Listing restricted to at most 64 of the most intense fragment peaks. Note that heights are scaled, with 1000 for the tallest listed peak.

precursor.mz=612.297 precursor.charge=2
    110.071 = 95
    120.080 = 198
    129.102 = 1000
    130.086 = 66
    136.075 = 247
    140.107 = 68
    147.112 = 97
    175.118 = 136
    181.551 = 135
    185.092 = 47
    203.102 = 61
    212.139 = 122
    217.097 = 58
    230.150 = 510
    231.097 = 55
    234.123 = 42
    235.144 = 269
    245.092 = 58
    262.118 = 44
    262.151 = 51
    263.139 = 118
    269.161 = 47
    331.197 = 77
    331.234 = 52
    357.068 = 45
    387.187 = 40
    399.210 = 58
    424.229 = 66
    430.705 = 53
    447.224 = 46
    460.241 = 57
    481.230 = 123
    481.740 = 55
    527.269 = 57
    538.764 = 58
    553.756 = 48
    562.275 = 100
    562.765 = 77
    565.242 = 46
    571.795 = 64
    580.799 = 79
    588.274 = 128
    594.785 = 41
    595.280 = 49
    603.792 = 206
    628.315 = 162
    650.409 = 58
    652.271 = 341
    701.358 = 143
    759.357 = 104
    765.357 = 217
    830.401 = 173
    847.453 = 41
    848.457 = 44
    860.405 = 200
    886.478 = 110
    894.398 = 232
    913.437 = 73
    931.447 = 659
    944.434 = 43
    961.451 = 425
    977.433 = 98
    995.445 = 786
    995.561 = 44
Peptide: VYTTMTQHSR
Estimated probability: 0.99
Molecular formula: C51H82N16O17S
Share of listed intensity explained: 25%
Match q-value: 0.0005
Assignments: immonium H 110.071, immonium Y 136.075, y1 175.118, a2 235.144, y2 262.151, b2 263.139, y3 399.210, y7++ 430.705, b4-H2O 447.224, y8++ 481.230, y4 527.269, y9-H2O++ 553.756, y9++ 562.765, y5 628.315, y6 759.357, y7 860.405, b8-H2O 944.434, y8 961.451
Probably mixed in: TKTEISEM(ox)NR, 2+, precursor 612.80. Ions: b2 230.150, b3 331.197, b4 460.241, y4 565.242, y5 652.271, y6 765.357, y7 894.398, y8 995.445

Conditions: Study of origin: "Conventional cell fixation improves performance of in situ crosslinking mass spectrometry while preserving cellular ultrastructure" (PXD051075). The study's record names Escherichia coli and Homo sapiens. Proteolysis was carried out with trypsin. Spectra were acquired by HCD fragmentation; the instrument was Orbitrap Eclipse.